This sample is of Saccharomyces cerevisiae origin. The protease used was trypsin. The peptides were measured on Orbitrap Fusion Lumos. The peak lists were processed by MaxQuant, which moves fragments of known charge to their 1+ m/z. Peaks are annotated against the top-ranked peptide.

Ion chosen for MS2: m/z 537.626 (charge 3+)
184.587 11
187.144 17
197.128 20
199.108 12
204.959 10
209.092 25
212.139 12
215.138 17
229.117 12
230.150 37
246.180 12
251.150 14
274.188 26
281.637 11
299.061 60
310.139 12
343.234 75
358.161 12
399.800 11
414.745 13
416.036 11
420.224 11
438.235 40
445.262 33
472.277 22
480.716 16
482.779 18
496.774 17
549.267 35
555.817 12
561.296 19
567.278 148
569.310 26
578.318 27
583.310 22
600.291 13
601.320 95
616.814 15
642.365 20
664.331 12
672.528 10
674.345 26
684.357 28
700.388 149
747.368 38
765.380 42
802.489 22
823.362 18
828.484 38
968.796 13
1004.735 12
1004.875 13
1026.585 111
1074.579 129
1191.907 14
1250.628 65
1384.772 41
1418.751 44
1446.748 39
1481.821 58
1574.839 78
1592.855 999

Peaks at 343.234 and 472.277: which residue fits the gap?
Between the peaks lies a gap of 129.043, matching glutamate (E), for which the residue mass is 129.043.

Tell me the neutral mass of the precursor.
1609.856 Da, from (m/z − 1.00728) × 3.

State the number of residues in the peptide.
14 residues.

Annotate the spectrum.
246.180: y2; 343.234: y3; 472.277: y4; 601.320: y5; 700.388: y6; 828.484: y7; 414.745: y7^2+; 1026.585: y9; 578.318: y10^2+; 642.365: y11^2+; 1384.772: y12; 1481.821: y13; 583.310: y5-H2O; 569.310: y10-H2O^2+; 209.092: b2-H2O; 310.139: b3-H2O; 438.235: b4-H2O; 567.278: b5-H2O; 664.331: b6-H2O; 765.380: b7-H2O; 496.774: b9-H2O^2+; 561.296: b10-H2O^2+; 1250.628: b11-H2O; 674.345: b12-H2O^2+; 1446.748: b13-H2O; 199.108: a2; 358.161: VEE internal; 684.357: PTKVEE internal

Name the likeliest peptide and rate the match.
#1 EPTKEPTKVEEPVK (confidence 99%)

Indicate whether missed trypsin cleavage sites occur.
It contains 2, located after K4 and K8.